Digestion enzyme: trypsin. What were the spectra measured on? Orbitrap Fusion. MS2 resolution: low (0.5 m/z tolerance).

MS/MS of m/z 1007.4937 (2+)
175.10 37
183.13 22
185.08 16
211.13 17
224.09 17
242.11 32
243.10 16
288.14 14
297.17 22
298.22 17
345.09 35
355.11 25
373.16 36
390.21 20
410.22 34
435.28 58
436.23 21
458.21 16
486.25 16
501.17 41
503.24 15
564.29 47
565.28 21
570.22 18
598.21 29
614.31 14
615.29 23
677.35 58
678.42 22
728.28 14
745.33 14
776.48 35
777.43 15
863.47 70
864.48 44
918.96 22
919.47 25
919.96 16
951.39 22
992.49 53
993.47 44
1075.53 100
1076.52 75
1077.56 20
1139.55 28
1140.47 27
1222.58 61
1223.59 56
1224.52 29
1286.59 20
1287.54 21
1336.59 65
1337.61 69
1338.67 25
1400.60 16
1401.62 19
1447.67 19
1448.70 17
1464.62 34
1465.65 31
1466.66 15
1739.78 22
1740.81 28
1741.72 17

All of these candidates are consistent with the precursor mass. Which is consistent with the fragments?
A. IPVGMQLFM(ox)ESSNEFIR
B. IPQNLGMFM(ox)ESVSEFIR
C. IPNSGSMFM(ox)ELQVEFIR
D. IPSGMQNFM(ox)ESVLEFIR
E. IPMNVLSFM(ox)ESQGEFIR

D - IPSGMQNFM(ox)ESVLEFIR. For the b and y ions, the match counts are 8 for A, 7 for B, 7 for C, 20 for D and 6 for E.

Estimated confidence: confident
Fragment annotation: 863.47 [y7] | 1337.61 [b12] | 435.28 [y3] | 677.35 [y5] | 992.49 [y8] | 564.29 [y4] | 864.48 [y7+i] | 175.10 [y1] | 776.48 [y6] | 1139.55 [y9] | 1338.67 [b12+i] | 355.11 [b4] | 183.13 [a2] | 951.39 [y16²⁺] | 678.42 [y5+i] | 436.23 [y3+i] | 565.28 [y4+i] | 1286.59 [y10] | 570.22 [y9²⁺] | 211.13 [b2] | 486.25 [b5] | 1400.60 [y11] | 458.21 [a5] | 777.43 [y6+i] | 728.28 [b7] | 288.14 [y2] | 614.31 [b6]